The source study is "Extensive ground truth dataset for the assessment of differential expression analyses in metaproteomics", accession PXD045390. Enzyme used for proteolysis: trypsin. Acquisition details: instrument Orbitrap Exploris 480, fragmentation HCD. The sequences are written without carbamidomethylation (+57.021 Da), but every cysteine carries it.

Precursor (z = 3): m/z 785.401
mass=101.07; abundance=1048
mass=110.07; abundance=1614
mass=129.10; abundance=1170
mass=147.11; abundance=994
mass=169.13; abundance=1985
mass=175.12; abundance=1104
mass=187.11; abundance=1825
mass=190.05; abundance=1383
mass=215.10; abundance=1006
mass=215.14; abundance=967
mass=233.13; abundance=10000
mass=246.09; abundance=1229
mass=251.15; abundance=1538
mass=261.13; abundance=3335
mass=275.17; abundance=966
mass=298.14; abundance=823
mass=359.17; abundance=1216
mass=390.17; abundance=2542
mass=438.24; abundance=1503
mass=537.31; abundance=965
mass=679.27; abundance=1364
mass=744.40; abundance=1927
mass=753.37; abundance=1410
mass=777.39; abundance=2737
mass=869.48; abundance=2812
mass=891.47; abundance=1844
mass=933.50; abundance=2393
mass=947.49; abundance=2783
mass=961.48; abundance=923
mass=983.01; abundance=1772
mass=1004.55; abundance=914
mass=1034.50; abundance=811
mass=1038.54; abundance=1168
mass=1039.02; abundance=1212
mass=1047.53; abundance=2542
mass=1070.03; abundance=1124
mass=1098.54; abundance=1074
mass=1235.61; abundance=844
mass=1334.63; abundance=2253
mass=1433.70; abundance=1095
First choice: M(ox)IEAPILHVNGDDPEAVVYGAK [very likely]
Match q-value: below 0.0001 | Measured neutral mass: 2353.181 Da
Annotation: 147.11 (y1), 275.17 (y3), 438.24 (y4), 537.31 (y5), 933.50 (y9), 1334.63 (y13), 1433.70 (y14), 947.49 (y18++), 983.01 (y19++), 1047.53 (y20++), 261.13 (b2), 390.17 (b3), 129.10 (y1-H2O), 1038.54 (y20-H2O++), 1039.02 (y20-NH3++), 233.13 (a2), 251.15 (LH internal), 298.14 (EAP internal), 110.07 (imm H)